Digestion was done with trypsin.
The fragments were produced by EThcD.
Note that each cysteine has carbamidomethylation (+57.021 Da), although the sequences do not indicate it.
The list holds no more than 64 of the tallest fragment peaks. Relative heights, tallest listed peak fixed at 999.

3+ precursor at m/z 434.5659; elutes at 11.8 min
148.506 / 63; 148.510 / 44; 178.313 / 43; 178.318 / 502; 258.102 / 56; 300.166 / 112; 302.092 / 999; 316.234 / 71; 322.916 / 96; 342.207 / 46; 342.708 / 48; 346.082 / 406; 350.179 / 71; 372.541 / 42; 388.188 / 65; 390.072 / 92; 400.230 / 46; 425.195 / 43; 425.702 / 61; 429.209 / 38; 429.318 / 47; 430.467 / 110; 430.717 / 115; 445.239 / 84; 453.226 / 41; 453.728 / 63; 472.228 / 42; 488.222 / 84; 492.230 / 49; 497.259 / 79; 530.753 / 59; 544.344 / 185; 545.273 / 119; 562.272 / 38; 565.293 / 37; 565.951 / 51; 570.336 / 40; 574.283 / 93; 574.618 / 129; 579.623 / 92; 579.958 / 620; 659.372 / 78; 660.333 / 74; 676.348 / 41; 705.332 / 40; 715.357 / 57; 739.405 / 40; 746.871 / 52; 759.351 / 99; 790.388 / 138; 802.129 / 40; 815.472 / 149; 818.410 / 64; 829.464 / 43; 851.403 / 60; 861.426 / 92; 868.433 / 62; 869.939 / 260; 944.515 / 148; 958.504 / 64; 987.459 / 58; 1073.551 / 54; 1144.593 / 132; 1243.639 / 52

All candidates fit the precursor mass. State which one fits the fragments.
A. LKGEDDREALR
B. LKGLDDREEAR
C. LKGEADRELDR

B, which is LKGLDDREEAR.

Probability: 99%
Ions assigned: c3 = 316.234; y6^2 = 388.188; c4 = 429.318; z4 = 488.222; y9^2 = 530.753; c5 = 544.344; c6 = 659.372; z6 = 759.351; c7 = 815.472; c8 = 944.515; z8 = 987.459; c9 = 1073.551; c10 = 1144.593